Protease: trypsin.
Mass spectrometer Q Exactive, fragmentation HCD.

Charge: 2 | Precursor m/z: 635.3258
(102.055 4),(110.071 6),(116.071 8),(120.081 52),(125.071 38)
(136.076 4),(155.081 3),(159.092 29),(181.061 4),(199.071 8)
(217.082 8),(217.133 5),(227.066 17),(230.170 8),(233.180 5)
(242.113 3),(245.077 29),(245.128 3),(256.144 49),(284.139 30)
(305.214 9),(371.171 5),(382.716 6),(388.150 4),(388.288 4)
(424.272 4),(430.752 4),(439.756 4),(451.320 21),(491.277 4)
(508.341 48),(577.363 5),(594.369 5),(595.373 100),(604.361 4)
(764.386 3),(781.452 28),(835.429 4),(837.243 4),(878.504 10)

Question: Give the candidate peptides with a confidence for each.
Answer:
- EDFPWSGK[+304.2071] | near certain

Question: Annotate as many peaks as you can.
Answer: 451.320 = y1, 508.341 = y2, 595.373 = y3, 781.452 = y4, 878.504 = y5, 439.756 = y5 2+, 245.077 = b2, 577.363 = y3-H2O, 382.716 = y4-NH3 2+, 430.752 = y5-H2O 2+, 227.066 = b2-H2O, 102.055 = a1, 217.082 = a2, 217.133 = internal FP-CO, 245.128 = internal FP, 256.144 = internal PW-CO, 284.139 = internal PW, 371.171 = internal PWS, 120.081 = immonium F, 159.092 = immonium W, 305.214 = intact tag

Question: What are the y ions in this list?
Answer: y1, y2, y3, y4 and y5.

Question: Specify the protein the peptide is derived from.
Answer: ATP-dependent DNA helicase Q1 (RECQL, P46063), residues 71 to 78.

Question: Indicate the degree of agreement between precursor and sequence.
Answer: A theoretical m/z of 635.3254 puts the error at +0.7 ppm.

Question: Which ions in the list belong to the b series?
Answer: b2.